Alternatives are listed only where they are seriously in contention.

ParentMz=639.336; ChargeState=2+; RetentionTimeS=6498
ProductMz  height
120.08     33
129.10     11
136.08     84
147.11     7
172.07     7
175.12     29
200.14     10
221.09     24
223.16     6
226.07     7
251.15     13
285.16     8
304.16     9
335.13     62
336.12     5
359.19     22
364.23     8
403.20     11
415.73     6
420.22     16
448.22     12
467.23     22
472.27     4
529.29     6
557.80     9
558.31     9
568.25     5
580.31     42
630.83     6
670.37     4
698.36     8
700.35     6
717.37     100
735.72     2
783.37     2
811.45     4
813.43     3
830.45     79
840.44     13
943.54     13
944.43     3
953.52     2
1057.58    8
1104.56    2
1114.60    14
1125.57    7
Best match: YGNILHLYER 99%
Mods: none
Monoisotopic mass: 1276.6564 Da
Protein match: Pyruvate carboxylase, mitochondrial (PC, P11498)
Protein positions: 254-263
Species: Homo sapiens
Neutral mass: 1276.657 Da
Peptide ends: one end was not made by the enzyme
Residues the ladder does not order: none
Explained peaks:
mz,ion
136.08,Imm-Y
172.07,int GN
175.12,y1
221.09,b2
223.16,int LH-CO
251.15,int LH
285.16,int GNI
304.16,y2
335.13,b3
359.19,y5²⁺
364.23,int ILH
415.73,y6²⁺
420.22,a4
448.22,b4
467.23,y3
472.27,y7²⁺
529.29,y8²⁺
557.80,y9²⁺
558.31,y9²⁺ 13C
580.31,y4
630.83,precursor-NH3²⁺
670.37,a6
698.36,b6
700.35,y5-NH3
717.37,y5
811.45,b7
813.43,y6-NH3
830.45,y6
943.54,y7
1057.58,y8
1114.60,y9

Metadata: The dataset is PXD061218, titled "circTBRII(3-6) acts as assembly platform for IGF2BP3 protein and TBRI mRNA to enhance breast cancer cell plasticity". Derived from Homo sapiens. Sample details: strain: MDA-MB-231; material: cell lysate; extract: RNA pull-down with biotinylated antisense probe, on-bead tryptic digest. The peptides result from digestion with trypsin. Fragmentation: HCD; instrument: Orbitrap Exploris 480.